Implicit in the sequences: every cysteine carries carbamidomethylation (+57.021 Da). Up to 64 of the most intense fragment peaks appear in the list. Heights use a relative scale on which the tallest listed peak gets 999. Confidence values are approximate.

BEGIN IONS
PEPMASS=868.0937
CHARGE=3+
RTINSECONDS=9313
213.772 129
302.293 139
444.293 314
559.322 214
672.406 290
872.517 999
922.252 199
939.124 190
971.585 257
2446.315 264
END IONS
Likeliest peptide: EEGSEQAPVMSEDELVSIIDGVLR, probability 0.60
Ion assignments: y4 444.29; y5 559.32; y6 672.41; y8 872.52; y9 971.59

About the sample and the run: The origin of the sample is Mus musculus. Recorded for this sample: strain: LLCsr; tumor type: lung cancer; extract: membrane-enriched fraction. Digest: trypsin. Fragmentation was carried out by HCD, with Q Exactive as the instrument.